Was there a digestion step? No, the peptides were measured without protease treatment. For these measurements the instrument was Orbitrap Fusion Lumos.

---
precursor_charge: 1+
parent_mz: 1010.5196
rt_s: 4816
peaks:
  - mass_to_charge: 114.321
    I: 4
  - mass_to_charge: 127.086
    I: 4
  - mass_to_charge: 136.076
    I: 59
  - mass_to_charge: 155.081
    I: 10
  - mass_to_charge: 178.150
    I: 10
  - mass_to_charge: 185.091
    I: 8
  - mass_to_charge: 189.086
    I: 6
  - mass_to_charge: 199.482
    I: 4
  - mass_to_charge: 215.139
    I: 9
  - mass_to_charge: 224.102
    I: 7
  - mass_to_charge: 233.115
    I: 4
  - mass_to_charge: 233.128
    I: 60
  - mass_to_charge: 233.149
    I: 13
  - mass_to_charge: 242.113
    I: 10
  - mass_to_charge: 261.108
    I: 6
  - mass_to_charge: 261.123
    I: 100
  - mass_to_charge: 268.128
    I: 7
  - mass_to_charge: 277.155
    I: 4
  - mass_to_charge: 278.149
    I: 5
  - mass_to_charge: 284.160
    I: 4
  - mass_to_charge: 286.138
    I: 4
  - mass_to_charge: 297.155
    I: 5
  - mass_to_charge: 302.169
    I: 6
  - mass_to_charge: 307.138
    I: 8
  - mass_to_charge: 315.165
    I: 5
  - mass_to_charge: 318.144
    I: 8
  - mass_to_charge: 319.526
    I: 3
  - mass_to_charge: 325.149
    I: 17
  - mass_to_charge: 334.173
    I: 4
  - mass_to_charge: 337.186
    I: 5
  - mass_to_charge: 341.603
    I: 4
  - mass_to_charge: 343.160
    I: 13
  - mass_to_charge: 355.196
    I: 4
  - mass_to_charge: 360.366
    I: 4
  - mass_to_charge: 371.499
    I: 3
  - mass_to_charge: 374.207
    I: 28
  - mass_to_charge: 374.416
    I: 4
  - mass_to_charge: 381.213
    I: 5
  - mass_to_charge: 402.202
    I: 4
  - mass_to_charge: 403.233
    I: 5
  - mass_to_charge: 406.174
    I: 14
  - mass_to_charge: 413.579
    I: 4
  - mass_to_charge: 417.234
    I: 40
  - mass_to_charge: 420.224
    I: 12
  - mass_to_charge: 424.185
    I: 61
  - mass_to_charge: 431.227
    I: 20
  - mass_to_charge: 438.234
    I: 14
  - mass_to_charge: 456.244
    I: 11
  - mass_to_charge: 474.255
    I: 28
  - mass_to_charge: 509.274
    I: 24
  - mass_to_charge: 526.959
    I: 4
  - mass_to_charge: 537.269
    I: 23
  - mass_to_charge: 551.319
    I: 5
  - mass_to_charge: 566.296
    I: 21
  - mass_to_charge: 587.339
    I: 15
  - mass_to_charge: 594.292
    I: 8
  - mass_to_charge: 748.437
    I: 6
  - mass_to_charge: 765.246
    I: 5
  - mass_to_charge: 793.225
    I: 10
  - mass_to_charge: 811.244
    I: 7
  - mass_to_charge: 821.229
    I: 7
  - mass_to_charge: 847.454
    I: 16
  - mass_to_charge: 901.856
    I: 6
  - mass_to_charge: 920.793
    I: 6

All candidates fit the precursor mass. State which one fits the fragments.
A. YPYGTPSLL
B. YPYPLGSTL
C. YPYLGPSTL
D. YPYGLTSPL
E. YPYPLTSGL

C

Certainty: 99%
Fragment annotation: y2 +TL (233.149), y4 +PS (417.234), y5 +G (474.255), y6 +L (587.339), y8 +PY (847.454), b2 +YP (261.123), b3 +Y (424.185), b4 +L (537.269), b5 +G (594.292), y2-H2O (215.139), y3-H2O (302.169), y5-H2O (456.244), a2 (233.128), a4 (509.274), a5 (566.296), internal GP-CO (127.086), internal GP (155.081), internal PS (185.091), internal ST (189.086), internal GPS-H2O (224.102), internal GPS (242.113), internal PST-H2O (268.128), internal YL (277.155), internal PST (286.138), internal YLG (334.173), internal GPST (343.160), internal LGPS (355.196), internal PYL (374.207), internal PYLG (431.227), immonium Y (136.076)